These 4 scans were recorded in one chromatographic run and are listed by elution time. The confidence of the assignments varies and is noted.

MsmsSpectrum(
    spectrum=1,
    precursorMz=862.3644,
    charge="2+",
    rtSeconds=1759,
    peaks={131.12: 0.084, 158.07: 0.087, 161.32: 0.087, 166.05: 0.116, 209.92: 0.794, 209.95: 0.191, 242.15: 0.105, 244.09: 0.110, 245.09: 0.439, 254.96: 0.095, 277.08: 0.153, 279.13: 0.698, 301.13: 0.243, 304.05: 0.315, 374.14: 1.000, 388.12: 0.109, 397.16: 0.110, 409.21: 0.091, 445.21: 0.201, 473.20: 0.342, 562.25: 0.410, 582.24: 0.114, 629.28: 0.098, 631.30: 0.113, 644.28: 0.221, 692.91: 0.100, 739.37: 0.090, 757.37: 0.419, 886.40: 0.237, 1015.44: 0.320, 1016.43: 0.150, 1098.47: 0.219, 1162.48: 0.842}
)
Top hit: no reliable match

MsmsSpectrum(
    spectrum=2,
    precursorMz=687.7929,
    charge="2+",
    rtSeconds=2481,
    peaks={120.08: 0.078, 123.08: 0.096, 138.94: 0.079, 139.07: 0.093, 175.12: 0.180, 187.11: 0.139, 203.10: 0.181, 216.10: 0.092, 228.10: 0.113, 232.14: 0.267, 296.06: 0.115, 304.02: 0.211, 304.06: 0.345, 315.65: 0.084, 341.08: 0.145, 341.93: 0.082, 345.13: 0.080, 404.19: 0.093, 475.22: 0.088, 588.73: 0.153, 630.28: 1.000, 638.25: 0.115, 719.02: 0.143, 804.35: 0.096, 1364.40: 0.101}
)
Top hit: no peptide assigned

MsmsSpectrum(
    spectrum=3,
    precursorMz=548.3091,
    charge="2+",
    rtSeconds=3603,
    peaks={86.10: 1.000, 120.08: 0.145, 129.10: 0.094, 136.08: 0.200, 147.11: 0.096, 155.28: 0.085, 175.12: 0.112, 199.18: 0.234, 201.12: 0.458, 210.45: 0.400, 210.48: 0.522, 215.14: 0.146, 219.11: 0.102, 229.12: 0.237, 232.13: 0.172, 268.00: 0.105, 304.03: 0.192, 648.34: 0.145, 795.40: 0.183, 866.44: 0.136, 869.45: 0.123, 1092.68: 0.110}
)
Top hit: unknown

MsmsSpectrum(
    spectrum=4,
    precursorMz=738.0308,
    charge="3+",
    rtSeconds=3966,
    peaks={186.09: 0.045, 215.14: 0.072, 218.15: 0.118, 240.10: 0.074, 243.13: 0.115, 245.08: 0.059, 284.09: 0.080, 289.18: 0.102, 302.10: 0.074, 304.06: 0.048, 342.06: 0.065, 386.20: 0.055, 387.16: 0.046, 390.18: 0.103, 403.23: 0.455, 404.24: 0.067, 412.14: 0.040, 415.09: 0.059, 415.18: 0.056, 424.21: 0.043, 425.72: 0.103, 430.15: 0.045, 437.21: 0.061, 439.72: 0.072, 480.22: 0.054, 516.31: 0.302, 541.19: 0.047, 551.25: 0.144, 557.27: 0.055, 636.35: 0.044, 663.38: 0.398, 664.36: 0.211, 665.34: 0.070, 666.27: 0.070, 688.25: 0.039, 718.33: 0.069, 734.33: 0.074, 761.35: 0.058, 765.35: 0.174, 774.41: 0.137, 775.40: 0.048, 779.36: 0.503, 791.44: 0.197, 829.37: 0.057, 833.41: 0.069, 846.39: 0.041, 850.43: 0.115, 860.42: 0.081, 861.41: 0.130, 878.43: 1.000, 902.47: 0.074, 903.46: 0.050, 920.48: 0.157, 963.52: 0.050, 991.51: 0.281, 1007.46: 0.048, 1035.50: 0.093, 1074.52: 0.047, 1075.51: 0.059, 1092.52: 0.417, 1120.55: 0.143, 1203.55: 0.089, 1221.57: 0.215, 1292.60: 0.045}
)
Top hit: unassigned
Seems to contain ions of: LGEHNIDVLEGNEQFINAAK [z=3] - 218.15 is y2, 289.18 is y3, 403.23 is y4, 437.21 is b4, 516.31 is y5, 551.25 is b5, 663.38 is y6, 791.44 is y7, 991.51 is b9

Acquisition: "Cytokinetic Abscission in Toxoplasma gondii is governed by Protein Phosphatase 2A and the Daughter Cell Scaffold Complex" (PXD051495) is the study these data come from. The sample was obtained from Toxoplasma gondii. The sample was digested using trypsin. Analysis was carried out on Q Exactive HF.